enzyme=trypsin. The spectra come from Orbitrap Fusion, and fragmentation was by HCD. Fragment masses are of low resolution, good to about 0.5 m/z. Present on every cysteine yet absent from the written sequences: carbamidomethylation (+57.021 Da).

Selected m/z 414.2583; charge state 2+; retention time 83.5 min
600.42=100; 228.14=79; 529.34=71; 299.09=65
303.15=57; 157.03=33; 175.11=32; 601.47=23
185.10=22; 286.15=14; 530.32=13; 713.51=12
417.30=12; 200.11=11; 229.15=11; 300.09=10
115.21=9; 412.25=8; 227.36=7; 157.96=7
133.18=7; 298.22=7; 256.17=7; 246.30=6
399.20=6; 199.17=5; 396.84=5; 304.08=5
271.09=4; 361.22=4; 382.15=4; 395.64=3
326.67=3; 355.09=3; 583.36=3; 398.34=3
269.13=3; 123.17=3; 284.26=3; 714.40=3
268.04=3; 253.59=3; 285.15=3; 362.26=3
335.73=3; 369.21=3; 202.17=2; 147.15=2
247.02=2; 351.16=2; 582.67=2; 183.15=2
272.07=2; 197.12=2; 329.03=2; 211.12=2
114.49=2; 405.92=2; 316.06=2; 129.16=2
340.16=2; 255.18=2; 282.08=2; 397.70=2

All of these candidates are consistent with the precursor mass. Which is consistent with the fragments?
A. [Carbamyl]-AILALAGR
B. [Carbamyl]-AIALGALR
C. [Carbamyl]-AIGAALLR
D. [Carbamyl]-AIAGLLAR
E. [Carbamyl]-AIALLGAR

E, which is [Carbamyl]-AIALLGAR.

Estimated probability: 85%
Peaks accounted for:
| m/z | ion |
|---|---|
| 175.11 | y1 +R |
| 246.30 | y2 +A |
| 303.15 | y3 +G |
| 529.34 | y5 +LL |
| 600.42 | y6 +A |
| 713.51 | y7 +I |
| 228.14 | b2 +[Carbamyl]-AI |
| 299.09 | b3 +A |
| 412.25 | b4 +L |
| 157.03 | y1-18 |
| 286.15 | y3-17 |
| 399.20 | y4-17 |
| 583.36 | y6-17 |
| 200.11 | a2 |
| 271.09 | a3 |
| 530.32 | y5 M+1 |
| 601.47 | y6 M+1 |
| 714.40 | y7 M+1 |